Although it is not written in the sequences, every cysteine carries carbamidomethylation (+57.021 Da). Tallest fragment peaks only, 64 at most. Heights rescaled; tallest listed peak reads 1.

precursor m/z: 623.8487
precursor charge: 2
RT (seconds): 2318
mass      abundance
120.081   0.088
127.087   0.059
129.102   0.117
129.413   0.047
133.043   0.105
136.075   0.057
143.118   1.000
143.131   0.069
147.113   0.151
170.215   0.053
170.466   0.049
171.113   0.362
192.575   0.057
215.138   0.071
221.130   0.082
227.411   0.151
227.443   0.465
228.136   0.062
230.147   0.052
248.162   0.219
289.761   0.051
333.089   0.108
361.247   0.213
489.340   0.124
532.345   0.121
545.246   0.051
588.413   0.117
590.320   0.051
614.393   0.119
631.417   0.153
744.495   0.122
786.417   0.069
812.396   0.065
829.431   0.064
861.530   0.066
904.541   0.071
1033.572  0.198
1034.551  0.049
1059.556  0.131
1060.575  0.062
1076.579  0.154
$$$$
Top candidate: GLGDCLVK(+43.01)ITK [0.90]
Modified residues: carbamylation on K8 | Formula: C53H95N15O17S | Calculated monoisotopic mass: 1245.6751 Da | Mass error: +6.2 ppm | Backbone bonds with an ion: 9 of 10 | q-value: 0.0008 | Source protein: ADP/ATP translocase 3 (SLC25A6, P12236) | Protein's organism: Homo sapiens
Annotated peaks: 129.102 is y1-H2O; 133.043 is imm C(cam); 143.118 is a2; 147.113 is y1; 171.113 is b2; 215.138 is IT internal; 228.136 is b3; 230.147 is y2-H2O; 248.162 is y2; 333.089 is GDC internal; 361.247 is y3; 532.345 is y4; 614.393 is y5-NH3; 631.417 is y5; 744.495 is y6; 904.541 is y7; 1059.556 is y9-NH3; 1076.579 is y9

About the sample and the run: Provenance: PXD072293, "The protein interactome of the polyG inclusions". The biological material was derived from Homo sapiens. Experimental condition: strain: HEK293T; material: cells; genotype: nuclear polyG-EGFP overexpression; treatment: transfection with polyG-EGFP plasmid; time: 48 hours post transfection; extract: purified sarcosyl-insoluble inclusion fraction. The peptides result from digestion with trypsin. Precursors were fragmented using HCD; instrument: timsTOF Pro.